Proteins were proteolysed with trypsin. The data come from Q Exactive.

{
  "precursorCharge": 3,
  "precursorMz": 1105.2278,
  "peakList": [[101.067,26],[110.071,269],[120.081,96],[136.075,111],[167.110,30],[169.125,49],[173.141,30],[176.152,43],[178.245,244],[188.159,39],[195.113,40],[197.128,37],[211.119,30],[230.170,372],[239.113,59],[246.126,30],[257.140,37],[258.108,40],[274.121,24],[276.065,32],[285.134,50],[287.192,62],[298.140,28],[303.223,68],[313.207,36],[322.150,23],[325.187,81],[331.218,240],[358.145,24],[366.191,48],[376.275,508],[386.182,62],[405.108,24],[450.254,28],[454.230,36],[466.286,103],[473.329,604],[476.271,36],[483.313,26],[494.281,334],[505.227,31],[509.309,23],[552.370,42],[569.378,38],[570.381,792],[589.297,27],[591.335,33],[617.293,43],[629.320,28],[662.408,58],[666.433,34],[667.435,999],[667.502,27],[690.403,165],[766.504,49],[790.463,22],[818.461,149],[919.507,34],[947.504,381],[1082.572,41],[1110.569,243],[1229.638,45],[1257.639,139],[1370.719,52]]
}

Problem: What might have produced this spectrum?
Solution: [TMT6plex]-TYPVQEYFLEDC[Carbamidomethyl]IQM[Oxidation]THFVPPPK[TMT6plex] [0.99]

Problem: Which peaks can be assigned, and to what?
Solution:
mz,ion
376.275,y1
473.329,y2
570.381,y3
667.435,y4
766.504,y5
331.218,b1
494.281,b2
591.335,b3
690.403,b4
818.461,b5
947.504,b6
1110.569,b7
1257.639,b8
1370.719,b9
552.370,y3-18
476.271,b2-18
303.223,a1
466.286,a2
662.408,a4
790.463,a5
919.507,a6
1082.572,a7
1229.638,a8
195.113,int. PP
197.128,int. PV
211.119,int. TH-28
239.113,int. TH
246.126,int. C[Carbamidomethyl]I-28
257.140,int. HF-28
258.108,int. QE
274.121,int. C[Carbamidomethyl]I
276.065,int. DC[Carbamidomethyl]
285.134,int. HF
325.187,int. PVQ
386.182,int. THF
405.108,int. EDC[Carbamidomethyl]
454.230,int. PVQE
505.227,int. FLED
617.293,int. PVQEY
110.071,imm H
120.081,imm F
136.075,imm Y
230.170,intact tag

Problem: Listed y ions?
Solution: y1, y2, y3, y4 and y5.